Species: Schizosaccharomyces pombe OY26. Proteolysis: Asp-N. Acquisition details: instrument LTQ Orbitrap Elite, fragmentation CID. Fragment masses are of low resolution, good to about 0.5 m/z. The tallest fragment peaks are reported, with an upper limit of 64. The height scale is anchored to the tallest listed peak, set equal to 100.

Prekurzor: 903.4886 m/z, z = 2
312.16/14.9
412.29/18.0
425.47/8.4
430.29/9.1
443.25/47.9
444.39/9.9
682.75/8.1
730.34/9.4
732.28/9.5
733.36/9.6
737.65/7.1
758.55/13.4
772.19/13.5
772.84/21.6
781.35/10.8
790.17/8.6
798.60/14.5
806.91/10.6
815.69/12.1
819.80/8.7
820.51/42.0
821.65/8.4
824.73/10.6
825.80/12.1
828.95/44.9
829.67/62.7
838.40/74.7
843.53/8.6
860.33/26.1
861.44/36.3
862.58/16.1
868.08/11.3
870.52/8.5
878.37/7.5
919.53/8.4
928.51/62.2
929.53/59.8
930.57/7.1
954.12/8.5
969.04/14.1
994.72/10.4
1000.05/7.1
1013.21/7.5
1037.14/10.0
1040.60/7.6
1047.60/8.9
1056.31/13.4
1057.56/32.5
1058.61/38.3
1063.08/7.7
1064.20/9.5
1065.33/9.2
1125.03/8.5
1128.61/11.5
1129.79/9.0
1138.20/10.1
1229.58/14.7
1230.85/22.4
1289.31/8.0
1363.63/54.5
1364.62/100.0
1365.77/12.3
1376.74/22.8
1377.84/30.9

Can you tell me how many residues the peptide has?
It has 16 residues.

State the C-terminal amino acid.
Leucine or isoleucine, written L/I.

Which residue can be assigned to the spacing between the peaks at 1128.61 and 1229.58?
gap=100.97; residue=threonine (T); residue mass=101.05

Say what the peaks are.
443.25 y4; 928.51 y8; 1057.56 y9 +E; 1128.61 y10 +A; 1229.58 y11 +T; 1376.74 y12 +F; 430.29 b4; 878.37 b8; 1363.63 b12; 781.35 b14++ +PT; 838.40 b15++ +L; 1040.60 y9-NH3; 732.28 b7-NH3; 860.33 b8-H2O; 444.39 y4 iso1; 1129.79 y10 iso1

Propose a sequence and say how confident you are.
DNTVFTAEPKFLPTLL
Assignment confidence: 99%

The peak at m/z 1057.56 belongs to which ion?
m/z 1057.56 corresponds to y9, i.e. the last 9 residues (EPKFLPTLL), charge 1+.